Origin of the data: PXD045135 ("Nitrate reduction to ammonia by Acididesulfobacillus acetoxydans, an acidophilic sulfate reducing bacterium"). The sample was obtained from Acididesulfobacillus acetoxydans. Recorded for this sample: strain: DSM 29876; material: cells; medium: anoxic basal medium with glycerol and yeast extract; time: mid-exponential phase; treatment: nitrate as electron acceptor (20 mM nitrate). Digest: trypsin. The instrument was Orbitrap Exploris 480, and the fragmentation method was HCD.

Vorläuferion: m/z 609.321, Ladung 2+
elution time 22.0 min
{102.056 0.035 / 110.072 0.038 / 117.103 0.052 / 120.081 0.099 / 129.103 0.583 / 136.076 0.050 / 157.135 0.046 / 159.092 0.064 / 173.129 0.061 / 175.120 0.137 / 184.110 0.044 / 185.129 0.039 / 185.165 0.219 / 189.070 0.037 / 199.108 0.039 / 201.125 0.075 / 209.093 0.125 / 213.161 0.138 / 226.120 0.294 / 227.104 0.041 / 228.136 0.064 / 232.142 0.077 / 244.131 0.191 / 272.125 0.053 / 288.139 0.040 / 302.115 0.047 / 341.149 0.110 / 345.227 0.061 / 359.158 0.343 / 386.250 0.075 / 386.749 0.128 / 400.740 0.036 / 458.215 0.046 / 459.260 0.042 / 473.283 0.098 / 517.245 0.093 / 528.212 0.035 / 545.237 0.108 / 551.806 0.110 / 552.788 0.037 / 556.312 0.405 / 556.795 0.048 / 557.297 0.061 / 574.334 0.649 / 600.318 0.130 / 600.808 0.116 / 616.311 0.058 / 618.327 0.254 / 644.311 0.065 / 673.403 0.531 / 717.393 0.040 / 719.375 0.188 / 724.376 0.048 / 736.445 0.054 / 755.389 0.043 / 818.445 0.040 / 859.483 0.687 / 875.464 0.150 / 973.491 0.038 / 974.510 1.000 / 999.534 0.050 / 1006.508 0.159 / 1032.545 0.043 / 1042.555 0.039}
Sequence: DKDWVTQLGR, near certain, 99%
Explained intensity: 58%
Cleavages seen: 9 of 9
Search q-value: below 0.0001
Source protein: Peptidase M42, domain 2 (DEACI_2552, A0A8S0WGH0)
Position in protein: 233-242
Species: Acididesulfobacillus acetoxydans
Residues the ladder does not order: none
Peak annotations:
{102.056 0.035 <none> / 110.072 0.038 <none> / 117.103 0.052 <none> / 120.081 0.099 <none> / 129.103 0.583 <none> / 136.076 0.050 <none> / 157.135 0.046 <none> / 159.092 0.064 <imm W> / 173.129 0.061 <int(VT-28)> / 175.120 0.137 <y1> / 184.110 0.044 <none> / 185.129 0.039 <none> / 185.165 0.219 <none> / 189.070 0.037 <none> / 199.108 0.039 <none> / 201.125 0.075 <int(VT)> / 209.093 0.125 <none> / 213.161 0.138 <none> / 226.120 0.294 <b2-18> / 227.104 0.041 <b2-17> / 228.136 0.064 <none> / 232.142 0.077 <y2> / 244.131 0.191 <b2> / 272.125 0.053 <none> / 288.139 0.040 <none> / 302.115 0.047 <int(DW)> / 341.149 0.110 <b3-18> / 345.227 0.061 <y3> / 359.158 0.343 <b3> / 386.250 0.075 <none> / 386.749 0.128 <none> / 400.740 0.036 <none> / 458.215 0.046 <none> / 459.260 0.042 <none> / 473.283 0.098 <y4> / 517.245 0.093 <a4> / 528.212 0.035 <b4-17> / 545.237 0.108 <b4> / 551.806 0.110 <y9(2+)> / 552.788 0.037 <none> / 556.312 0.405 <none> / 556.795 0.048 <none> / 557.297 0.061 <none> / 574.334 0.649 <y5> / 600.318 0.130 <precursor-18(2+)> / 600.808 0.116 <precursor-17(2+)> / 616.311 0.058 <a5> / 618.327 0.254 <none> / 644.311 0.065 <b5> / 673.403 0.531 <y6> / 717.393 0.040 <none> / 719.375 0.188 <none> / 724.376 0.048 <none> / 736.445 0.054 <none> / 755.389 0.043 <none> / 818.445 0.040 <none> / 859.483 0.687 <y7> / 875.464 0.150 <none> / 973.491 0.038 <none> / 974.510 1.000 <y8> / 999.534 0.050 <none> / 1006.508 0.159 <none> / 1032.545 0.043 <none> / 1042.555 0.039 <none>}
Probable second peptide in the scan: VIMGVYPPSAGK [z=2] - b2 213.161, y5 459.260, y6 556.312, y7 719.375, y8 818.445, y9 875.464, y10 1006.508